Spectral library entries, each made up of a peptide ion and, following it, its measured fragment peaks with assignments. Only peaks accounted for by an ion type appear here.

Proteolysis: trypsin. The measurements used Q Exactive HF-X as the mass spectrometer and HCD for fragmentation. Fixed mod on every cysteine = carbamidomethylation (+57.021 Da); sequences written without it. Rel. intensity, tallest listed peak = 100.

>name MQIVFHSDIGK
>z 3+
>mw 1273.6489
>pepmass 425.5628
Product m/z, RA (%), Ion
104.0547, 100.0, M immonium
110.0732, 30.0, H immonium
120.0827, 64.0, F immonium
129.1042, 99.3, y1-H2O
130.0882, 17.8, y1-NH3
147.1150, 29.4, y1
186.1265, 12.1, y2-H2O
204.1376, 29.4, y2
243.0836, 11.7, b2-NH3
260.1104, 25.0, b2
317.2228, 30.4, y3
328.6765, 17.4, y6++
402.2118, 21.8, y7++
451.7462, 11.8, y8++
487.2002, 9.0, int(FHSD)
508.2918, 14.2, y9++
563.3148, 9.0, y10-H2O++
563.8090, 19.8, y10-NH3++
619.3386, 10.5, b5
656.3453, 25.2, y6
803.4163, 27.8, y7
902.4853, 13.6, y8
Estimated confidence: 0.99

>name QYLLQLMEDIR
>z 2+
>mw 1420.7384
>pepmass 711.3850
Product m/z, RA (%), Ion
101.0728, 12.4, a1
136.0775, 18.1, Y immonium
175.1215, 16.6, y1
242.1532, 32.6, int(LQ)
264.1378, 43.3, a2
274.1221, 21.3, b2-H2O
288.2070, 100.0, y2
292.1332, 39.3, b2
355.2387, 27.9, int(LLQ)
387.2079, 16.3, b3-H2O
388.1917, 30.7, b3-NH3
403.2361, 9.6, y3
405.2185, 36.9, b3
468.3247, 8.0, int(LLQL)
500.2928, 8.3, b4-H2O
501.2765, 13.6, b4-NH3
532.2806, 14.0, y4
663.3223, 39.4, y5
702.3819, 42.9, precursor-H2O++
776.4077, 53.6, y6
887.4433, 17.7, y7-NH3
904.4686, 60.0, y7
1017.5525, 53.1, y8
1116.5552, 14.3, b9-H2O
1130.6387, 39.8, y9
Estimated confidence: 0.99

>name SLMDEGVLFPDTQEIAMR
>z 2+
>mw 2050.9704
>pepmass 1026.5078
Product m/z, RA (%), Ion
104.0545, 3.9, M immonium
173.1310, 7.9, a2
175.1215, 5.7, y1
185.1675, 7.1, int(VL-CO)
201.1266, 11.7, b2
213.1627, 9.3, int(VL)
245.0804, 5.5, int(DE)
247.0786, 3.8, int(MD)
286.1431, 3.7, int(EGV)
302.1023, 6.4, int(DEG)
376.1212, 3.5, int(MDE)
377.2014, 5.7, y3
401.1716, 5.0, int(DEGV)
447.1953, 6.4, b4
490.2872, 4.4, y4
615.2498, 9.5, b6-H2O
633.2570, 6.3, b6
704.3375, 5.3, a7
714.3152, 9.1, b7-H2O
732.3321, 10.0, b7
827.4075, 4.6, b8-H2O
845.4146, 5.2, b8
848.4427, 13.8, y7
963.4703, 4.2, y8
1060.5236, 100.0, y9
1207.5944, 52.7, y10
1320.6796, 47.9, y11
1419.7509, 4.5, y12
1476.7699, 12.1, y13
Estimated confidence: 0.99

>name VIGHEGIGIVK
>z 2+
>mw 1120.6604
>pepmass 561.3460
Product m/z, RA (%), Ion
110.0732, 15.7, H immonium
129.1043, 44.1, y1-H2O
130.0883, 33.5, y1-NH3
147.1149, 68.1, y1
167.0954, 11.6, int(GH-CO)
185.1675, 100.0, a2
195.0906, 23.0, int(GH)
213.1627, 22.1, b2
246.1848, 34.3, y2
324.1350, 10.9, int(GHE)
379.2494, 12.1, a4
407.2470, 9.3, b4
416.2931, 11.4, y4
426.7567, 43.6, y8++
455.2678, 80.7, y9++
511.8109, 40.2, y10++
536.2925, 9.5, b5
586.4006, 25.9, y6
706.3939, 11.4, b7
715.4462, 35.5, y7
763.4198, 40.0, b8
852.5046, 9.0, y8
876.5059, 27.2, b9
909.5275, 80.2, y9
Estimated confidence: 0.99